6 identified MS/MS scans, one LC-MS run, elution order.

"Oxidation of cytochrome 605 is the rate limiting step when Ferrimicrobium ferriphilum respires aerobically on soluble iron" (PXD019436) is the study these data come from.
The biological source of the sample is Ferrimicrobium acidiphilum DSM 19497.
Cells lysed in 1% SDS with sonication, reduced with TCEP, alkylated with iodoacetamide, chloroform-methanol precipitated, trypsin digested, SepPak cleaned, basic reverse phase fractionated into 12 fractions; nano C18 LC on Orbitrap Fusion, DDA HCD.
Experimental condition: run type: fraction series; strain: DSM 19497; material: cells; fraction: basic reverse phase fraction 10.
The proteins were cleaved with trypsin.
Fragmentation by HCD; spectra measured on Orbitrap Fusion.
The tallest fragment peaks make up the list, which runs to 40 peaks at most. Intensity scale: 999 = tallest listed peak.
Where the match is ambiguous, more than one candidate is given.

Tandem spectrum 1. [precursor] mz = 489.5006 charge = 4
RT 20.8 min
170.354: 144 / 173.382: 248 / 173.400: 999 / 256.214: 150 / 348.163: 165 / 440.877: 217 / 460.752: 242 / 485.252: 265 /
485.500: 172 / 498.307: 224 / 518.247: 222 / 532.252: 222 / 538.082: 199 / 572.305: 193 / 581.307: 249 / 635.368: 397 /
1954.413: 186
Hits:
1. RDILHPTSPGSVYHM(+15.99)TK (prob. 90%)
Species: Ferrimicrobium acidiphilum
Measured neutral mass: 1953.973 Da
Residues whose order the peaks leave open: R1-L4, P6-S8, P9-S11, H14-K17
Assigned peaks: 348.163: y5++ | 440.877: y12+++ | 460.752: b8++ | 485.252: prec-NH3++++ | 485.500: prec-NH3++++ isotope | 498.307: b4+ | 518.247: y9++ | 532.252: y4+ | 572.305: b11-H2O++ | 581.307: b11++ | 635.368: b5+

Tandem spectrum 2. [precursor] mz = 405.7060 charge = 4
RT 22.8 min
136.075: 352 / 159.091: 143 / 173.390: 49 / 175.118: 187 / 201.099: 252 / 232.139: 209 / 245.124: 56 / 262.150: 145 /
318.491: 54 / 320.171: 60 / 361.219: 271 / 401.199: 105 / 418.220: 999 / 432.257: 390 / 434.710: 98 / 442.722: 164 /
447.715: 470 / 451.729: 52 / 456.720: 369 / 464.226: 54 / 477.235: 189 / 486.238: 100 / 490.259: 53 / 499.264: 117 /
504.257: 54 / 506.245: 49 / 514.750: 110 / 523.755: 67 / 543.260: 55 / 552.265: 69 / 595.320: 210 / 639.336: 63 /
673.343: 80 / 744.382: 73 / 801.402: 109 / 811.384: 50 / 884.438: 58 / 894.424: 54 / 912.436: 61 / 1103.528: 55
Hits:
1. GIHHLDAGTSGGVWGR (prob. 99%)
Species: Ferrimicrobium acidiphilum
Measured neutral mass: 1618.795 Da
Residues whose order the peaks leave open: G1-D6, S10-G11
Assigned peaks: 159.091: imm W | 175.118: y1+ | 201.099: y3-NH3++ | 232.139: y2+ | 401.199: b8++ | 418.220: y3+ | 442.722: b9-H2O++ | 451.729: b9++ | 486.238: b10-H2O++ | 514.750: b11-H2O++ | 523.755: b11++ | 543.260: b12-H2O++ | 552.265: b12++ | 673.343: b6+ | 744.382: b7+ | 801.402: b8+ | 884.438: b9-H2O+ | 1103.528: b12+
Looks chimeric with: RPTFHGDTIYAVSR [z=4] - 262.150: y2+ | 361.219: y3+ | 432.257: y4+ | 595.320: y5+ | 639.336: b5+ | 811.384: b7+ | 912.436: b8+

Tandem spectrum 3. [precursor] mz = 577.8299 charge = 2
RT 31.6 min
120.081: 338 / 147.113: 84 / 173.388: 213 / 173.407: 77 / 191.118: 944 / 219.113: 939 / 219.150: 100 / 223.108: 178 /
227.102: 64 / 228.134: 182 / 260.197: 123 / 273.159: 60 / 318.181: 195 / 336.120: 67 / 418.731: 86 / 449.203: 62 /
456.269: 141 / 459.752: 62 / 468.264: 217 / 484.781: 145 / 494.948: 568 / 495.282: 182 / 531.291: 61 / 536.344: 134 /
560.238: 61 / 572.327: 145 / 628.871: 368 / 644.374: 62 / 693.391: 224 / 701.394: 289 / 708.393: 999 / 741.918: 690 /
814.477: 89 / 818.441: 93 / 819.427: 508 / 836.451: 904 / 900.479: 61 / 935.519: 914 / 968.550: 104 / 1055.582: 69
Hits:
1. VSGPIGLDLGAR (prob. 90%)
Species: Ferrimicrobium acidiphilum
Measured neutral mass: 1153.645 Da
Residues whose order the peaks leave open: D8-R12
Assigned peaks: 456.269: y9++ | 484.781: y10++ | 531.291: y5+ | 644.374: y6+ | 701.394: y7+ | 814.477: y8+ | 968.550: y10+ | 1055.582: y11+
Looks chimeric with: AFVQGDYLLK [z=2] - 147.113: y1+ | 219.113: b2+ | 260.197: y2+ | 318.181: b3+ | 536.344: y4+ | 708.393: y6+ | 836.451: y7+ | 935.519: y8+

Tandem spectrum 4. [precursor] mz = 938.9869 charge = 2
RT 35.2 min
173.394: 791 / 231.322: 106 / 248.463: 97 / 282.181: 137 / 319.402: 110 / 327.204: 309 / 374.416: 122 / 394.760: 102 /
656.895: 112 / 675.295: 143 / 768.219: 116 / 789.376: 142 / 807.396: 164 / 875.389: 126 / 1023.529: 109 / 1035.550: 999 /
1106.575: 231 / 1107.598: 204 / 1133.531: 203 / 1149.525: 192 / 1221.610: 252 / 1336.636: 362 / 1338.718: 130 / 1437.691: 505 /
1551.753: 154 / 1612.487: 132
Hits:
1. IVNLTDDAPTSVYEIAR (prob. 90%)
Species: Ferrimicrobium acidiphilum
Measured neutral mass: 1875.959 Da
Residues whose order the peaks leave open: I1-N3, P9-R17
Assigned peaks: 327.204: b3+ | 1035.550: y9+ | 1106.575: y10+ | 1221.610: y11+ | 1336.636: y12+ | 1437.691: y13+

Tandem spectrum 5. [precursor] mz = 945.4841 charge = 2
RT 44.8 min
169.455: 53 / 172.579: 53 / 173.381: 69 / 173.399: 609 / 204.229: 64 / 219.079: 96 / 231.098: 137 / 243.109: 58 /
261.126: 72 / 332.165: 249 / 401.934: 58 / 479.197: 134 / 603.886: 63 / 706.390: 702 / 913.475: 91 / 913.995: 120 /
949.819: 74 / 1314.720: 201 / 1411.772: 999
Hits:
1. SMLM(+15.99)PPIEVLLEETGSK (prob. 90%)
Species: Ferrimicrobium acidiphilum
Measured neutral mass: 1888.954 Da
Residues whose order the peaks leave open: S1-M2, P6-K17
Assigned peaks: 219.079: b2+ | 231.098: int. ET | 261.126: int. LM(+15.99) | 332.165: b3+ | 479.197: b4+ | 706.390: y13++ | 1314.720: y12+ | 1411.772: y13+

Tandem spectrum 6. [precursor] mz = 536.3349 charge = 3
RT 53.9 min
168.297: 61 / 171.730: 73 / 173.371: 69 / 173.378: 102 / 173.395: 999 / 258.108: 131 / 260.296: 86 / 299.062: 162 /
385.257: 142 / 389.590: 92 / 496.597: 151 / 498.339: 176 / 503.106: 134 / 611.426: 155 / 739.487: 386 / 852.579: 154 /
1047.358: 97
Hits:
1. ADALASLLIGALILPR (prob. 90%)
Species: Ferrimicrobium acidiphilum
Measured neutral mass: 1605.983 Da
Residues whose order the peaks leave open: A1-A3, L4-L8, G10-A11, L14-R16
Assigned peaks: 258.108: b3+ | 385.257: y3+ | 498.339: y4+ | 611.426: y5+ | 739.487: y7+ | 852.579: y8+